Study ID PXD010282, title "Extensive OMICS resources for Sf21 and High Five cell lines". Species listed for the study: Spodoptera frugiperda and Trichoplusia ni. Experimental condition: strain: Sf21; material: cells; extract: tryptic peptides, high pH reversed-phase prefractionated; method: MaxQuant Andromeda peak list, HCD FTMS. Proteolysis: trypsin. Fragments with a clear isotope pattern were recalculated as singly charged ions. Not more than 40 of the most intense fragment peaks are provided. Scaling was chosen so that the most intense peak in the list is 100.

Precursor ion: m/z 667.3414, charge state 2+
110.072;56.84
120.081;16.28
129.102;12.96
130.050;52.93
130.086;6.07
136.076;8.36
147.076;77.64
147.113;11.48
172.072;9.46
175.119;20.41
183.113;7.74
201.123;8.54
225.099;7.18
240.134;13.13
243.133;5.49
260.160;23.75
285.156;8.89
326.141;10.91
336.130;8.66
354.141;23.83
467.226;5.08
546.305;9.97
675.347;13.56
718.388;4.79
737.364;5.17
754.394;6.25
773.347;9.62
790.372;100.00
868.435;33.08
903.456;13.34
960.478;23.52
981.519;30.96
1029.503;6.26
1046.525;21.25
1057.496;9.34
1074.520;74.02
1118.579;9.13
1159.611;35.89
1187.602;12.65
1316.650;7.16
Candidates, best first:
#1 RLFEEDIGNLQ, probability 99%
Modified residues: none
Molecular formula: C58H92N16O20
Mass error: +0.7 ppm
Explained intensity: 63%
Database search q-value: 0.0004
From protein: Mitochondrial genome maintenance exonuclease 1 (LOC118267920, A0A9R0EJ71)
Protein positions: 396-406
Neutral mass: 1332.668 Da
Order not shown by the fragments: R1-E4
Assigned peaks: 147.08 y1 +Q | 260.16 y2 +L | 546.31 b4 | 675.35 b5 +E | 790.37 b6 +D | 903.46 b7 +I | 960.48 b8 +G | 1074.52 b9 +N | 1187.60 b10 +L | 130.05 y1-17 | 243.13 y2-17 | 773.35 b6-17 | 1057.50 b9-17 | 1046.53 a9 | 1159.61 a10 | 172.07 int. GN | 285.16 int. IGN | 120.08 immonium F